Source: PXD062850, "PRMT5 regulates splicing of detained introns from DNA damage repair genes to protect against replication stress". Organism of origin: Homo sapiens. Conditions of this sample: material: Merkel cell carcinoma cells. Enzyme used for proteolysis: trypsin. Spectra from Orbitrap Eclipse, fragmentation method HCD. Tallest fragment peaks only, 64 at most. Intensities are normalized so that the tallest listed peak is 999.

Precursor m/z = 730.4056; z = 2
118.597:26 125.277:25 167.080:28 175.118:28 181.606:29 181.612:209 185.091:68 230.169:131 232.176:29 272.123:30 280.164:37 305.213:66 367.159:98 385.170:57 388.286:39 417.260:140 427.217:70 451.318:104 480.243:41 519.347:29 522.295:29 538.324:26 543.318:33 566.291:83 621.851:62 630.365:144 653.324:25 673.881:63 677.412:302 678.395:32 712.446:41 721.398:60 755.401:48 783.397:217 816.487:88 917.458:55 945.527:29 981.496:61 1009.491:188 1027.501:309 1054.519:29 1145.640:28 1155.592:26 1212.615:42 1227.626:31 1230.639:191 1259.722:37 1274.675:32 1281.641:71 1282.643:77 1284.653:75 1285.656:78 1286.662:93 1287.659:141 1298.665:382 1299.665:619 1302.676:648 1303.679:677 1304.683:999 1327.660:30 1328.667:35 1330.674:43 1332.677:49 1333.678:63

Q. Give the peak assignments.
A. 451.32 (y1); 677.41 (y3); 538.32 (y6++); 1259.72 (y8); 630.37 (y8++); 673.88 (y9++); 385.17 (b4); 783.40 (b7); 1009.49 (b9); 816.49 (y4-NH3); 945.53 (y5-NH3); 1145.64 (y7-NH3); 621.85 (y8-NH3++); 367.16 (b4-H2O); 480.24 (b5-H2O); 755.40 (a7); 981.50 (a9); 721.40 (p-H2O++); 272.12 (internal-SPS); 427.22 (internal-PSLE); 305.21 (whole tag)

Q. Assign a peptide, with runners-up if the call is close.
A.
1. [Acetyl]-ASPSLERPEK[TMTpro]	almost certain

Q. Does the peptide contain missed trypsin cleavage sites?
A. Count: 0.